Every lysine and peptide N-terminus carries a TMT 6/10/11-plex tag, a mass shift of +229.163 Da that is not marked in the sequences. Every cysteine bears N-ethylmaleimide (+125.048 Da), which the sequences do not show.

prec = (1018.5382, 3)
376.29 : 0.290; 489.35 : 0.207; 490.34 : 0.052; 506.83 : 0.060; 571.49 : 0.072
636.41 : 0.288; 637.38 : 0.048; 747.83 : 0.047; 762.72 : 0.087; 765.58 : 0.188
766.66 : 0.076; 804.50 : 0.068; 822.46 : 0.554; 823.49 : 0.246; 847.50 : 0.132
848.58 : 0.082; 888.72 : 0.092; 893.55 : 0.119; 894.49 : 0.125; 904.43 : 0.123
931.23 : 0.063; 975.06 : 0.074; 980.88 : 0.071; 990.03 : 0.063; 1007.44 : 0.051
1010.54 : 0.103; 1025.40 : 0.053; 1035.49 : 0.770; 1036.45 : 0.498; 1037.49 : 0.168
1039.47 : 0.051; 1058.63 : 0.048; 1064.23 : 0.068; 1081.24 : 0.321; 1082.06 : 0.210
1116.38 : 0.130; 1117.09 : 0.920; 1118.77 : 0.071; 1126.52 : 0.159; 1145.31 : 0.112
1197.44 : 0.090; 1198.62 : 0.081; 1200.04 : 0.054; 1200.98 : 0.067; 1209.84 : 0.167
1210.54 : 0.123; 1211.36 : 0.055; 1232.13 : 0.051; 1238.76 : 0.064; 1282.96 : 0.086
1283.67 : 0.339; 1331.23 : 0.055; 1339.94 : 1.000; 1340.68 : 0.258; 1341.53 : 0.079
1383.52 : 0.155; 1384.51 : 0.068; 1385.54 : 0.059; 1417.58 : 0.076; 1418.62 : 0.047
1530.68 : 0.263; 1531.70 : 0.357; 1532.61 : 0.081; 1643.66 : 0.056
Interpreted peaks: 376.29 (y1), 489.35 (y2), 636.41 (y3), 765.58 (y4), 822.46 (y5), 893.55 (y6), 762.72 (y12++), 571.49 (b4), 847.50 (b6), 904.43 (b7), 1035.49 (b8), 1417.58 (b11), 1530.68 (b12), 1081.24 (b18++), 1116.38 (b19++), 1145.31 (b20++), 1209.84 (b21++), 1339.94 (b23++), 804.50 (y5-H2O), 490.34 (y2 isotope), 637.38 (y3 isotope), 766.66 (y4 isotope), 823.49 (y5 isotope), 848.58 (b6 isotope), 1036.45 (b8 isotope), 1418.62 (b11 isotope)
Ranking:
  GQGVYLGMPGCLPAYDALAGEFIK (firm, 99%)
Chemical formula: C135[13C]8H219N29[15N]2O38S2
Theoretical neutral mass: 3052.5808 Da
Matched intensity: 56%
Backbone bonds with an ion: 12 of 23
Taxon: Mus musculus

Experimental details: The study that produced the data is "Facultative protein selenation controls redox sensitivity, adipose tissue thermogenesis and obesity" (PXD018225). The sample material stems from Mus musculus. The peptides come from proteins digested with trypsin. MS instrument: LTQ Orbitrap Velos | fragmentation: CID. Fragments were measured at unit resolution, so match them within 0.5 m/z.